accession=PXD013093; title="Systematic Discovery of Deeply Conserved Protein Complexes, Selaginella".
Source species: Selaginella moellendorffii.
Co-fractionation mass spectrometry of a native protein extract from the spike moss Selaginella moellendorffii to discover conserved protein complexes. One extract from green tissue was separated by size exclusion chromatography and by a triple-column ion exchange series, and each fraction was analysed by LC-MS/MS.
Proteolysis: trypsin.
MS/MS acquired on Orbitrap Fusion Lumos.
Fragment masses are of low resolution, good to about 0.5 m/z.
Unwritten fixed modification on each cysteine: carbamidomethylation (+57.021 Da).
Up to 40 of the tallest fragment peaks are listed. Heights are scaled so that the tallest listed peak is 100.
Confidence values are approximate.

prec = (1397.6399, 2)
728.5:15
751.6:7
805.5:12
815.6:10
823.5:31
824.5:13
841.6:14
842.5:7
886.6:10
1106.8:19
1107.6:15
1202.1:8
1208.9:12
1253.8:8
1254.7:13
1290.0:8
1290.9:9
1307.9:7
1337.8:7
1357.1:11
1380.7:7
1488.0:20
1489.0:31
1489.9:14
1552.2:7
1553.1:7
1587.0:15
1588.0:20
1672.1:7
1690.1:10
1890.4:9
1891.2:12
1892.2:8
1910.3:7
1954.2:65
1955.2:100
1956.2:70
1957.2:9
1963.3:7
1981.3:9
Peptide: SGTFFETAPGNVVSFFGYASPSSYM(ox)K, 0.90
Mods: oxidation on M25; Calculated mass: 2793.2632 Da; Cleavages seen: 8 of 25; Protein's organism: Selaginella moellendorffii; Precursor neutral mass: 2793.265 Da; Order taken from the database: S1-A8, P9-V12, S14-F15, G17-Y18, P21-K26
Ion assignments: 728.5 -> y6, 815.6 -> y7, 886.6 -> y8, 1106.8 -> y10, 1253.8 -> y11, 1488.0 -> y13, 1587.0 -> y14, 1954.2 -> y18, 841.6 -> b8, 1208.9 -> b12, 1307.9 -> b13, 823.5 -> b8-H2O, 1290.0 -> b13-H2O, 1290.9 -> b13-NH3, 1672.1 -> b16-NH3, 1891.2 -> b18-H2O, 1963.3 -> b19-NH3, 824.5 -> b8-H2O 13C, 842.5 -> b8 13C, 1107.6 -> y10 13C